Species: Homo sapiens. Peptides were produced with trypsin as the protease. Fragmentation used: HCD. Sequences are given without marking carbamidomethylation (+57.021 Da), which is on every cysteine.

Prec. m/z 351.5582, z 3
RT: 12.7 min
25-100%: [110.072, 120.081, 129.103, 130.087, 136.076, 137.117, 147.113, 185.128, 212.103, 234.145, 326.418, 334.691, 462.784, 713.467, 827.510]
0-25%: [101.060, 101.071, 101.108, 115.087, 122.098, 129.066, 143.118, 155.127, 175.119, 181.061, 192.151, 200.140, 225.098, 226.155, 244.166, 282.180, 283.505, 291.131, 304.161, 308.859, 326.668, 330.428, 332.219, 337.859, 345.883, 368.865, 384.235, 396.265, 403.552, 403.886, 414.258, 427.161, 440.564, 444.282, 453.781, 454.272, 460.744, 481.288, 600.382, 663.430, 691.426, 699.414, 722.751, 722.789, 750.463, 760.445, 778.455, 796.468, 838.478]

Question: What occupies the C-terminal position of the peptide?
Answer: Lysine (K)

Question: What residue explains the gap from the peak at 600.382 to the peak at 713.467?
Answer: The gap amounts to 113.085; the matching residue is leucine or isoleucine (L/I) at residue mass 113.084.

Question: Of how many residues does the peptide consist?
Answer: Peptide length = 9 residues.

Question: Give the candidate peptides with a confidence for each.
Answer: KPNLRPISK
Confidence in the match: 99%

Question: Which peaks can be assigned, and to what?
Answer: 147.11 y1 | 234.15 y2 | 444.28 y4 | 600.38 y5 | 713.47 y6 | 827.51 y7 | 414.26 y7^2 | 462.78 y8^2 | 308.86 y8^3 | 226.16 b2 | 453.78 b8^2 | 129.10 y1-18 | 130.09 y1-17 | 454.27 y8-17^2 | 101.11 a1 | 345.88 precursor-17^3 | 384.24 NLR internal | 481.29 PNLR internal | 691.43 PNLRPI internal